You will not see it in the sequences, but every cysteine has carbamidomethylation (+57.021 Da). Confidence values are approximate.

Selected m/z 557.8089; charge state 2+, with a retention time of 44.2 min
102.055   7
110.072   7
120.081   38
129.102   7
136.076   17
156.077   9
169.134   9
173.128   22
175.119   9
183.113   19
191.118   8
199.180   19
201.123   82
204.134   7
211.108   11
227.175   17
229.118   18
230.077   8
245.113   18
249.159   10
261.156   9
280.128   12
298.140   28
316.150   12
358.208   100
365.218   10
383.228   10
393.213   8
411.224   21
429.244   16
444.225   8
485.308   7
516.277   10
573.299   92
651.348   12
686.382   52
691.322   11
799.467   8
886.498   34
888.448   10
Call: EVSLLGSAPGGK (prob. 99%)
Modified residues: none
Theoretical neutral mass: 1113.6030 Da
Backbone bonds with an ion: 8 of 11
From protein: Aldehyde oxidase (AOX1, Q06278)
Location: 500-511
Precursor neutral mass: 1113.603 Da
Order taken from the database: E1-V2, G11-K12
What each peak is:
102.055   7 = a1
110.072   7 = none
120.081   38 = none
129.102   7 = y1-H2O
136.076   17 = none
156.077   9 = none
169.134   9 = none
173.128   22 = none
175.119   9 = none
183.113   19 = none
191.118   8 = none
199.180   19 = int(LL-CO)
201.123   82 = a2
204.134   7 = y2
211.108   11 = b2-H2O
227.175   17 = int(LL)
229.118   18 = b2
230.077   8 = none
245.113   18 = none
249.159   10 = none
261.156   9 = y3
280.128   12 = none
298.140   28 = b3-H2O
316.150   12 = b3
358.208   100 = y4
365.218   10 = none
383.228   10 = none
393.213   8 = none
411.224   21 = b4-H2O
429.244   16 = y5
444.225   8 = none
485.308   7 = none
516.277   10 = y6
573.299   92 = y7
651.348   12 = none
686.382   52 = none
691.322   11 = none
799.467   8 = y9
886.498   34 = y10
888.448   10 = none

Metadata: Sample source (organism): Homo sapiens. Experimental condition: method: Q Exactive, LC-MS/MS. The peptide ions were fragmented by HCD.